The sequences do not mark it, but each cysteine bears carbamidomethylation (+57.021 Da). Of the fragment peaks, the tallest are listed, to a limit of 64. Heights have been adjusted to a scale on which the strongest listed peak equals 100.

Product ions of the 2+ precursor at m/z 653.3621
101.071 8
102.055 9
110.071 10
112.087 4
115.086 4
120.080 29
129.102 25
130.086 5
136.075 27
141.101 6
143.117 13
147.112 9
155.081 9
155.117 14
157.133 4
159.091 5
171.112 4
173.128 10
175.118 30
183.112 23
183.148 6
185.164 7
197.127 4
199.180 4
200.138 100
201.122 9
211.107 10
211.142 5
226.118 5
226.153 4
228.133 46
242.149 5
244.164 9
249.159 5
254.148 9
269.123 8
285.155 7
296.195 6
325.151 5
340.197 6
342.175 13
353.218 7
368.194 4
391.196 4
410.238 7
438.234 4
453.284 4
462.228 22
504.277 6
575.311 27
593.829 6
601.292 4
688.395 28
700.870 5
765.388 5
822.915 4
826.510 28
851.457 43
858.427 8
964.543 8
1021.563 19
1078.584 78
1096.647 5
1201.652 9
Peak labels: imm(E) = 102.055, imm(R-NH3) = 112.087, imm(Y) = 136.075, LG-CO internal = 143.117, LG internal = 171.112, y1 = 175.118, a2 = 200.138, b2-NH3 = 211.107, b2 = 228.133, b3 = 285.155, b4-NH3 = 325.151, b4 = 342.175, GGLY internal = 391.196, b5-NH3 = 438.234, y4 = 462.228, y5 = 575.311, b6-NH3 = 601.292, y6 = 688.395, y7 = 851.457, y8 = 964.543, y9 = 1021.563, y10 = 1078.584
Candidates:
1. NLGGLYIIGTER, secure
Formula: C58H96N16O18; Calculated mass: 1304.7089 Da; Error: +0.6 ppm; Share of listed intensity explained: 59%; Backbone bonds with an ion: 8 of 11; Taxon: Phaeodactylum tricornutum; Precursor neutral mass: 1304.710 Da; Order taken from the database: N1-L2, G9-E11

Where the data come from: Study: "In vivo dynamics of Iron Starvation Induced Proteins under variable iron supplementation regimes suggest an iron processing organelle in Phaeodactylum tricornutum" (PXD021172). The sample was taken from Phaeodactylum tricornutum. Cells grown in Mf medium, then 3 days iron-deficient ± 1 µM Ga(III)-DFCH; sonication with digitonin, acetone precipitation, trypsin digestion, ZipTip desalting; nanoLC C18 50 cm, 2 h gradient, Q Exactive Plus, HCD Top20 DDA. Conditions of this sample: material: cells. Digestion enzyme: trypsin. What were the spectra measured on? Q Exactive Plus.